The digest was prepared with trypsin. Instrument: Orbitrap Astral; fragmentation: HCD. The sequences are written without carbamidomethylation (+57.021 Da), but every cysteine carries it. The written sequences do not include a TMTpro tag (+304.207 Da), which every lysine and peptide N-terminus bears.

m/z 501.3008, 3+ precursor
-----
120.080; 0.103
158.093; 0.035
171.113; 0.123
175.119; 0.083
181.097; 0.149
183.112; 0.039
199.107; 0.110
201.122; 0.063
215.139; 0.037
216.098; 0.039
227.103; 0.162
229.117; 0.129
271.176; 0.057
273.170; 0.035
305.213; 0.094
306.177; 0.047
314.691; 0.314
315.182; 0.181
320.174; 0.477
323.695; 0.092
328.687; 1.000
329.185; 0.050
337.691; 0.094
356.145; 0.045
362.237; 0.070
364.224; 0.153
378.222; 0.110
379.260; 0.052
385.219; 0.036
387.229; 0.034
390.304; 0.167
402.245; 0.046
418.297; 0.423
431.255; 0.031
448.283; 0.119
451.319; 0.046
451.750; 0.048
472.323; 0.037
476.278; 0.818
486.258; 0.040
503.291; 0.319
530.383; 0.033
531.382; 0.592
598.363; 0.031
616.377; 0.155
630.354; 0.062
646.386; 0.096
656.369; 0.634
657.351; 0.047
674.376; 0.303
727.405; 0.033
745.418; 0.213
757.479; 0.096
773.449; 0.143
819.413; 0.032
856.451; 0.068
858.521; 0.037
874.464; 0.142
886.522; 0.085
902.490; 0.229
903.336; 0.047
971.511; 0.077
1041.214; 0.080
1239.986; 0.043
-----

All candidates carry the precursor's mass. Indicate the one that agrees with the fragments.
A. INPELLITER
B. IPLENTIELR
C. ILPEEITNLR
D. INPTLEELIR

Answer C: ILPEEITNLR.

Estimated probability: 0.99
Matched peaks: 158.093 (y1-17), 175.119 (y1), 271.176 (y2-17), 305.213 (intact tag), 356.145 (int PEE), 385.219 (y3-17), 390.304 (a1), 402.245 (y3), 418.297 (b1), 486.258 (y8^2), 503.291 (y4), 531.382 (b2), 598.363 (y5-18), 616.377 (y5), 727.405 (y6-18), 745.418 (y6), 757.479 (b4), 856.451 (y7-18), 858.521 (a5), 874.464 (y7), 886.522 (b5), 971.511 (y8)